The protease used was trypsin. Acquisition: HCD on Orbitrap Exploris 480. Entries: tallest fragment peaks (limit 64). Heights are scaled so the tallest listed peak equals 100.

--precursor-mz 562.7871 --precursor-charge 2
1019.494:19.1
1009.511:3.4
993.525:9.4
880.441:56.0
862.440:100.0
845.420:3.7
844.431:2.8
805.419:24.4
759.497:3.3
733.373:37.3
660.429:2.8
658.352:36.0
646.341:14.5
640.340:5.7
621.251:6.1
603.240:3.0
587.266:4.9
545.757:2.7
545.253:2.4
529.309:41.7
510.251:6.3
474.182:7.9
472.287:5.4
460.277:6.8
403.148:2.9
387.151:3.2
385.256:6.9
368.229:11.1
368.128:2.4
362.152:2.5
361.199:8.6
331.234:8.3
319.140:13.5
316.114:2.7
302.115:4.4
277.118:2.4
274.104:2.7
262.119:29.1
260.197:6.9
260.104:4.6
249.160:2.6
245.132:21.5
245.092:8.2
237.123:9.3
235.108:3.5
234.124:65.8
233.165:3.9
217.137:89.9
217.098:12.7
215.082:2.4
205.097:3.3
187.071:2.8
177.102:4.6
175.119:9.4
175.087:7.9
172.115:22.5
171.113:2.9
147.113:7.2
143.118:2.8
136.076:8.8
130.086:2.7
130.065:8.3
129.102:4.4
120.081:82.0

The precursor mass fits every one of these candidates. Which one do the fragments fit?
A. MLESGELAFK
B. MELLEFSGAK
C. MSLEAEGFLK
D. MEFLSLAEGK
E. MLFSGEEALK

Result: E, MLFSGEEALK. Matches among the b and y ions: 4 for A, 2 for B, 3 for C, 2 for D and 9 for E.

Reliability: 99%
Ion assignments: 147.113 -> y(1)+; 260.197 -> y(2)+; 331.234 -> y(3)+; 460.277 -> y(4)+; 646.341 -> y(6)+; 733.373 -> y(7)+; 880.441 -> y(8)+; 993.525 -> y(9)+; 245.132 -> b(2)+; 129.102 -> y(1)-H2O+; 130.086 -> y(1)-NH3+; 217.137 -> a(2)+; 187.071 -> internal GE; 217.098 -> internal FS-H2O; 235.108 -> internal FS; 274.104 -> internal SGE; 316.114 -> internal GEE; 387.151 -> internal GEEA; 403.148 -> internal SGEE; 120.081 -> immonium F
Looks chimeric with: NFGFEGSPIR/2 at m/z 562.28, with 175.119 -> y(1)+; 262.119 -> b(2)+; 319.140 -> b(3)+; 385.256 -> y(3)+; 472.287 -> y(4)+; 529.309 -> y(5)+; 658.352 -> y(6)+; 805.419 -> y(7)+; 862.440 -> y(8)+; 1009.511 -> y(9)+